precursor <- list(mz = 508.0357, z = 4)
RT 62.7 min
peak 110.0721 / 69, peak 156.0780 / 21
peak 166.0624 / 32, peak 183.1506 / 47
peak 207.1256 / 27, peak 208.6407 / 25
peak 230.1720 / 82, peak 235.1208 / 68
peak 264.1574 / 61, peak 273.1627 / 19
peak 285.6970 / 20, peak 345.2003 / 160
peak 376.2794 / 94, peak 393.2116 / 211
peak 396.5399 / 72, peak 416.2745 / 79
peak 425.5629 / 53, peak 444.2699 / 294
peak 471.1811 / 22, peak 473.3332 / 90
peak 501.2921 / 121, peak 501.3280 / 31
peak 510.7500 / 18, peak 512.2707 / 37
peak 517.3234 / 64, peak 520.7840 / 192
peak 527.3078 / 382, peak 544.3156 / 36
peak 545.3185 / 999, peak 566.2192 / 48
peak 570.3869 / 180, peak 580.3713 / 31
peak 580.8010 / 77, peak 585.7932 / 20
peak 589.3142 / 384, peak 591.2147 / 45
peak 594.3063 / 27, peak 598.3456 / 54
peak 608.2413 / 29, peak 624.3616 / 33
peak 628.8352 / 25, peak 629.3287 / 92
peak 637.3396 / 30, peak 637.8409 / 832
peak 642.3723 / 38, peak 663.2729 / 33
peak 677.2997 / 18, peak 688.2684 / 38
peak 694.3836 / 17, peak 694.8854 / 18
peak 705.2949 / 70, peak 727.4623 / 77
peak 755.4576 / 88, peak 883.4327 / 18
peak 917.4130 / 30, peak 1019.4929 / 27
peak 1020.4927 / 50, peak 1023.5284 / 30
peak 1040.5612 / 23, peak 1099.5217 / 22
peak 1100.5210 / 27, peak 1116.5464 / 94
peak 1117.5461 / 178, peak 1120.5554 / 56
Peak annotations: 376.2794: y1 | 473.3332: y2 | 570.3869: y3 | 285.6970: y3++ | 1040.5612: y7 | 520.7840: y7++ | 589.3142: y8++ | 393.2116: y8+++ | 637.8409: y9++ | 425.5629: y9+++ | 694.3836: y10++ | 345.2003: b1 | 444.2699: b2 | 545.3185: b3 | 642.3723: b4 | 755.4576: b5 | 1023.5284: y7-NH3 | 512.2707: y7-NH3++ | 580.8010: y8-NH3++ | 629.3287: y9-NH3++ | 527.3078: b3-H2O | 624.3616: b4-H2O | 416.2745: a2 | 517.3234: a3 | 727.4623: a5 | 207.1256: int PH-CO | 235.1208: int PH | 471.1811: int N(-nh3)GC(cam)R | 705.2949: int PHN(-nh3)GC(cam)R | 110.0721: immonium H | 230.1720: cleaved tag | 694.8854: y10++ 13C
Plausible peptides:
- (tmt)-DVTPIPHN(-nh3)GC(cam)RPPK(tmt) [70%]
- another sequence or form [30%]
Precursor neutral mass: 2028.114 Da

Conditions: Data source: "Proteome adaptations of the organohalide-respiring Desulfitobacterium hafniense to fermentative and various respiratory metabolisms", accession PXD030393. The material is from Desulfitobacterium hafniense DCB-2. Desulfitobacterium hafniense strain DCB-2 was grown in six conditions (pyruvate fermentation and five respiratory combinations of electron donors: pyruvate, lactate, H2; and acceptors: fumarate, the organohalide 3-chloro-4-hydroxyphenylacetate) to identify proteins linked to each energy metabolism. Triplicate cultures (18 samples) were split over two TMT10plex sets with a pooled bridge channel, each set fractionated into 12 OFF-Gel fractions. Sample conditions: strain: DCB-2; material: cells; extract: OFF-Gel peptide fraction; fraction: 10. Protease for the digest: trypsin. Spectra from Orbitrap Fusion Lumos, fragmentation method HCD.